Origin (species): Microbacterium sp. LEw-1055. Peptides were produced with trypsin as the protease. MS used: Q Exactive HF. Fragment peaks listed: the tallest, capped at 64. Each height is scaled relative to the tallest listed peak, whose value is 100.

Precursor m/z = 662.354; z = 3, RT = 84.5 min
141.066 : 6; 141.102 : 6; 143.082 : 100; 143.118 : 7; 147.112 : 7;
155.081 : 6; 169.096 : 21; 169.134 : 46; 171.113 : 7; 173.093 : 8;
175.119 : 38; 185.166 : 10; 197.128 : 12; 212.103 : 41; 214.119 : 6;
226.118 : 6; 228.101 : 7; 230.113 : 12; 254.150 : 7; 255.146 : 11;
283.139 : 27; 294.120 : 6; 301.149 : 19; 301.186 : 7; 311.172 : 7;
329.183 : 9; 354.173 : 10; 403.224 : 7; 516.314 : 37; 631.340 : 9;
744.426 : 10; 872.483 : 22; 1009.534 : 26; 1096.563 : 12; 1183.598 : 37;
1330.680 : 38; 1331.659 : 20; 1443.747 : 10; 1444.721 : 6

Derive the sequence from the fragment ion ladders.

Precursor neutral mass is 1984.040 Da (m/z 662.354, charge state 3+).

y ladder (C-terminus first), start = water + proton (19.018):
y1 175.119: +156.101 = R
y? 516.314: +341.195 = an unread stretch
y? 631.340: +115.026 = D
y? 744.426: +113.086 = L/I
y? 872.483: +128.057 = Q
y? 1009.534: +137.051 = H
y? 1183.598: +174.064 = tentatively S + S
y? 1330.680: +147.082 = F
y? 1443.747: +113.067 = L/I
Spacing between the final y ion and MH+: 541.30 = an unread stretch

Take a proton (1.007) as the start and read the b series from the N-terminus:
b2 143.082: +142.075 = tentatively A + A
b3 214.119: +71.037 = A

From b 214.119, y 1443.747 and the neutral mass: 328.19 = an unread stretch

From these steps alone: [142.075 Da]A[328.19 Da]LF[174.064 Da]HQLD[341.195 Da]R. L is written for L/I.

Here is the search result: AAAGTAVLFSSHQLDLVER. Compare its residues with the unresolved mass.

AA weighs 142.074, for the gap of 142.075.
GTAV weighs 328.175, for the gap of 328.19.
SS weighs 174.064, for the gap of 174.064.
LVE weighs 341.195, for the gap of 341.195.
Peptide mass: 1984.038 Da (calculated).

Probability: 99%
Peak labels: y1 (175.119) | y4 (516.314) | y5 (631.340) | y6 (744.426) | y7 (872.483) | y8 (1009.534) | y10 (1183.598) | y11 (1330.680) | y12 (1443.747) | b2 (143.082) | b3 (214.119) | b5-H2O (354.173) | AV-CO internal (143.118) | TA-H2O internal (155.081) | AV internal (171.113) | TA internal (173.093) | AGT-H2O internal (212.103) | AGT internal (230.113) | AAGT internal (301.149) | GTAV internal (329.183)